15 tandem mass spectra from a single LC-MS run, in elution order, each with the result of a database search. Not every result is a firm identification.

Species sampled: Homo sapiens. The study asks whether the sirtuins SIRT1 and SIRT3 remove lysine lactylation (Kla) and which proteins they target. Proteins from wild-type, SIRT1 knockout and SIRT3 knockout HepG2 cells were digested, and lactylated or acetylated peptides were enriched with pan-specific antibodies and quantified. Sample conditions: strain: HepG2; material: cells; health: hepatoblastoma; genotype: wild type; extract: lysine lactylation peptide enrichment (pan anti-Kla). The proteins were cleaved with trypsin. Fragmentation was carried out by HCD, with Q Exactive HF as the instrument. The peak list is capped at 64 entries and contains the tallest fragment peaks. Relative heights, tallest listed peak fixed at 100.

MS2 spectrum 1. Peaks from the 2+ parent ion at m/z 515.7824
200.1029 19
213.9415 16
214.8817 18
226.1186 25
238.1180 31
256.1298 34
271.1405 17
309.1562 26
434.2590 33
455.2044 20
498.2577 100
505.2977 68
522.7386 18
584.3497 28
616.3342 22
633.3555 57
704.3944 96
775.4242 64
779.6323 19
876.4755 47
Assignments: 200.1029 = int. AQ, 238.1180 = b3-H2O, 256.1298 = b3, 271.1405 = int. AAQ, 309.1562 = b4-H2O, 434.2590 = y3, 505.2977 = y4, 616.3342 = y5-NH3, 633.3555 = y5, 704.3944 = y6, 775.4242 = y7, 876.4755 = y8
Proposed sequence: GPTAAQAK(lac)SK
Confidence: 85%

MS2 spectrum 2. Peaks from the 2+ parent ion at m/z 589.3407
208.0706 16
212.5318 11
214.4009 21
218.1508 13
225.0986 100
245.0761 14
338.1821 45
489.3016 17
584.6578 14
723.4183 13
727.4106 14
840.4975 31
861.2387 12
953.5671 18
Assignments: 218.1508 = y2, 225.0986 = b2, 338.1821 = b3, 489.3016 = y4, 727.4106 = y6, 840.4975 = y7, 953.5671 = y8
Proposed sequence: SHILTHAK(lac)AK
Confidence: 85%

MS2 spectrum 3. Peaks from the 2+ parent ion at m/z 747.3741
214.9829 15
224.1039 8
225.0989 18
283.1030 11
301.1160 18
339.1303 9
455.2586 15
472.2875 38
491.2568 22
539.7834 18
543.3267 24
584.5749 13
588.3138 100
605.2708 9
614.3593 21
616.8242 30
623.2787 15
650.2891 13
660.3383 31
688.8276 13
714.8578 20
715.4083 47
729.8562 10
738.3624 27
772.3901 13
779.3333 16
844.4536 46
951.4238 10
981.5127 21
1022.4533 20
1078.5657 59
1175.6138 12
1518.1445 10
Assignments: 301.1160 = b4-H2O, 455.2586 = y3-NH3, 472.2875 = y3, 491.2568 = y8++, 539.7834 = y9++, 543.3267 = y4, 588.3138 = y10++, 614.3593 = y5, 616.8242 = y11++, 650.2891 = b7, 660.3383 = y12++, 715.4083 = y6, 738.3624 = parent-H2O++, 779.3333 = b8, 844.4536 = y7, 951.4238 = b10, 981.5127 = y8, 1022.4533 = b11, 1078.5657 = y9, 1175.6138 = y10
Proposed sequence: SSSGPPHETAAPK(lac)R
Confidence: 90%

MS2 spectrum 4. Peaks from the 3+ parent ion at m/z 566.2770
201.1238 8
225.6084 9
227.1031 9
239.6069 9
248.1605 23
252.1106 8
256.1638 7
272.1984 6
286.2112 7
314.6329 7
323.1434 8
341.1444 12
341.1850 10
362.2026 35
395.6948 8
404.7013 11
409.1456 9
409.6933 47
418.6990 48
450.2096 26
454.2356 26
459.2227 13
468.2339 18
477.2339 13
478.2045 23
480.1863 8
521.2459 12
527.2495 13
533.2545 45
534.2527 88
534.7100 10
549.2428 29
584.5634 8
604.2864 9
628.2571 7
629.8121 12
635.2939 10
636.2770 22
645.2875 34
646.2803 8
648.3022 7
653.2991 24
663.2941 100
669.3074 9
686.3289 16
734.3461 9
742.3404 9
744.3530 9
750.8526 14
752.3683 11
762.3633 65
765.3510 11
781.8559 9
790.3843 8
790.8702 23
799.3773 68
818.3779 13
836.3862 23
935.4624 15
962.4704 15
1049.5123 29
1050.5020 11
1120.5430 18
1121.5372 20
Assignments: 227.1031 = int. PE, 248.1605 = y2, 252.1106 = int. NH, 323.1434 = y6-H2O++, 341.1444 = int. PEN, 362.2026 = y3, 459.2227 = y4-H2O, 468.2339 = b8++, 477.2339 = y4, 478.2045 = int. PENH, 533.2545 = y14+++, 534.2527 = y5, 549.2428 = int. PENHA, 636.2770 = int. PENHAS, 645.2875 = y6-H2O, 648.3022 = b6, 663.2941 = y6, 686.3289 = y12++, 742.3404 = y13-NH3++, 744.3530 = y7-H2O, 750.8526 = y13++, 762.3633 = y7, 790.8702 = y14-NH3++, 799.3773 = y14++, 935.4624 = b8, 962.4704 = y8, 1049.5123 = y9, 1120.5430 = y10, 1121.5372 = y10 isotope
Proposed sequence: VPENHASK(lac)VEGDNTK
Confidence: 90%

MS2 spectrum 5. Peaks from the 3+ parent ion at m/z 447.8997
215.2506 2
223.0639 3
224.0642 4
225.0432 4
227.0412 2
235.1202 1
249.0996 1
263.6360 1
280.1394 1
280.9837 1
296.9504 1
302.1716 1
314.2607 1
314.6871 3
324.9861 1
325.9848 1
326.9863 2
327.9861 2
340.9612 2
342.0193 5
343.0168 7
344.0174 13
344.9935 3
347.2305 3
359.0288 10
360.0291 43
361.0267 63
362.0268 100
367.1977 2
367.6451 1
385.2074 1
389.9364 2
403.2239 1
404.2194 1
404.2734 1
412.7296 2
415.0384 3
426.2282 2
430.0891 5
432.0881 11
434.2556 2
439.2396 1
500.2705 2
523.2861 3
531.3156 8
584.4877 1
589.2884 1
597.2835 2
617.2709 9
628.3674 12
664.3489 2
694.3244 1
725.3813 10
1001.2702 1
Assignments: 314.6871 = y5++, 347.2305 = y2, 434.2556 = y3, 531.3156 = y4, 617.2709 = b6, 628.3674 = y5
Proposed sequence: KDGVC(cam)GPPPSKK(lac)
Confidence: 30%
Runners-up: KDGVC(cam)GPPPSK(lac)K, probability 10%
Too few site-determining ions to place the modification firmly.

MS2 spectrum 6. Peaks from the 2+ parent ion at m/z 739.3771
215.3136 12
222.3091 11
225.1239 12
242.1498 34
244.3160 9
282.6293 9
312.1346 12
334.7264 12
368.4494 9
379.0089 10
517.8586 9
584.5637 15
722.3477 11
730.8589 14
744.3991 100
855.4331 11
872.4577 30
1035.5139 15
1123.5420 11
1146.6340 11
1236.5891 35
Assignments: 225.1239 = b2-NH3, 242.1498 = b2, 730.8589 = parent-NH3++, 744.3991 = y6, 855.4331 = y7-NH3, 872.4577 = y7, 1035.5139 = y8, 1236.5891 = y10
Proposed sequence: LQNSYQPTNK(lac)GR
Confidence: 35%

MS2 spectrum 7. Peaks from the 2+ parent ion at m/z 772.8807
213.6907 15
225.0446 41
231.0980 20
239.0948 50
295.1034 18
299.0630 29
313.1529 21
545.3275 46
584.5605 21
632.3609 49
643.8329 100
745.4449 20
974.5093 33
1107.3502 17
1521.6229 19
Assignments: 231.0980 = a2, 313.1529 = int. PSQ, 545.3275 = y4, 632.3609 = y5, 643.8329 = y11++, 745.4449 = y6, 974.5093 = y8
Proposed sequence: EEPSQNDISPK(lac)TK
Confidence: 35%

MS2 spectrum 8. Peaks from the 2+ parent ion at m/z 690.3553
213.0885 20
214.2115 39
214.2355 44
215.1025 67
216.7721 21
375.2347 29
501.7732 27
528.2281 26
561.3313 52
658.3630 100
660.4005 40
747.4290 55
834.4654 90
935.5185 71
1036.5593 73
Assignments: 215.1025 = b2, 375.2347 = y2, 528.2281 = b5-H2O, 561.3313 = y4, 660.4005 = y5, 747.4290 = y6, 834.4654 = y7, 935.5185 = y8, 1036.5593 = y9
Proposed sequence: DVETTSSVSVK(lac)R
Confidence: 90%

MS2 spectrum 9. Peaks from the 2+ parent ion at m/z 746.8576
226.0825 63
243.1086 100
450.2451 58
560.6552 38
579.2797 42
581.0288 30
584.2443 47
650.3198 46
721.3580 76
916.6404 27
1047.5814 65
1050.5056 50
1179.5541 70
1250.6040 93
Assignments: 226.0825 = b2-NH3, 243.1086 = b2, 450.2451 = y3, 579.2797 = y4, 650.3198 = y5, 721.3580 = y6, 1050.5056 = y8, 1179.5541 = y9, 1250.6040 = y10
Proposed sequence: NQAEEK(lac)AAEQFR
Confidence: 90%

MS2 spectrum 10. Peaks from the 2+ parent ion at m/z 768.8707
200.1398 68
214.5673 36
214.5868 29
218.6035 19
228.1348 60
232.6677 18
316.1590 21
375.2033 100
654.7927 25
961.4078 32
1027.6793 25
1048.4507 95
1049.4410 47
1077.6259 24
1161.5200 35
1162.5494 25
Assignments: 200.1398 = a2, 228.1348 = b2, 375.2033 = b3, 654.7927 = y10++, 961.4078 = y7, 1048.4507 = y8, 1161.5200 = y9
Proposed sequence: NLFISC(cam)K(lac)SSHDR with an M+1 precursor
Confidence: 40%

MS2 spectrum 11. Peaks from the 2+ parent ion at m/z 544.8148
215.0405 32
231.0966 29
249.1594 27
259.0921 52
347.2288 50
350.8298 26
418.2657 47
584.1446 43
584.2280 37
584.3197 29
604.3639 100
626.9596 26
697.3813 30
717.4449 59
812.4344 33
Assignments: 231.0966 = a2, 259.0921 = b2, 347.2288 = y2, 418.2657 = y3, 604.3639 = y5, 717.4449 = y6
Proposed sequence: EEILSVAK(lac)K
Confidence: 85%

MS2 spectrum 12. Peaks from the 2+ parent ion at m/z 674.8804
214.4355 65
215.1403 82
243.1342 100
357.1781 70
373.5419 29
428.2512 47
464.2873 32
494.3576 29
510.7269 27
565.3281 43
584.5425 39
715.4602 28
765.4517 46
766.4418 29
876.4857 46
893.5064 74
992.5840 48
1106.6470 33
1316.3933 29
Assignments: 215.1403 = a2, 243.1342 = b2, 357.1781 = b3, 428.2512 = int. VQK(lac), 464.2873 = y4, 565.3281 = y5, 765.4517 = y6, 876.4857 = y7-NH3, 893.5064 = y7, 992.5840 = y8
Proposed sequence: IENVQK(lac)TGFIK
Confidence: 90%

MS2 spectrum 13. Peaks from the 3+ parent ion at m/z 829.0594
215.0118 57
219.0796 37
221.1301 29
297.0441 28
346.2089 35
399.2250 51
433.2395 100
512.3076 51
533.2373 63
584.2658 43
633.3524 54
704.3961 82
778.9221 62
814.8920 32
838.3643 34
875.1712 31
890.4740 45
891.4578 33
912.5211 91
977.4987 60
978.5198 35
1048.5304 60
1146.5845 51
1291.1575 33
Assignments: 219.0796 = b2, 346.2089 = y4, 433.2395 = y5, 533.2373 = b5, 633.3524 = y6, 704.3961 = y7, 814.8920 = y15-NH3++, 838.3643 = b8, 890.4740 = y8, 977.4987 = y9, 1048.5304 = y10
Proposed sequence: M(ox)ASNIFGTPEENQASWAK(lac)SAGAK with an M+2 precursor
Confidence: 40%

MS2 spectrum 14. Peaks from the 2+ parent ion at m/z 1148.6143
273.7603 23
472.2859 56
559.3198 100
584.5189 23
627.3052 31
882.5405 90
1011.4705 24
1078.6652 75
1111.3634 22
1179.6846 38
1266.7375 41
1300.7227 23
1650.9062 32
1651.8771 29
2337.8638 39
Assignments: 472.2859 = y3, 559.3198 = y4, 627.3052 = b6-H2O, 882.5405 = y7, 1011.4705 = b9-H2O, 1078.6652 = y9, 1266.7375 = y11, 1650.9062 = y14
Proposed sequence: ELSESVQQQSTPVPLISPK(lac)R with an M+1 precursor
Confidence: 40%

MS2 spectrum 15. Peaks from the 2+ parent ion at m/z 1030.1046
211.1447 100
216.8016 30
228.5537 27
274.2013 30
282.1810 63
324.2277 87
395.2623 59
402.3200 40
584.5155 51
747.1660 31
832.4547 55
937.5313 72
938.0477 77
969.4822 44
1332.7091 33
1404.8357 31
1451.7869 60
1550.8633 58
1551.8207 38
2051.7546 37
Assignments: 211.1447 = int. LP, 282.1810 = b3, 324.2277 = int. LPL, 395.2623 = b4, 832.4547 = y7, 937.5313 = y17++, 969.4822 = y8, 1451.7869 = y13, 1550.8633 = y14
Proposed sequence: ALPLIVGAQLIHADKLGEK(lac) with an M+1 precursor
Confidence: 30%
Runners-up: ALPLIVGAQLIHADK(lac)LGEK with an M+1 precursor, probability 10%
Too few site-determining ions to place the modification firmly.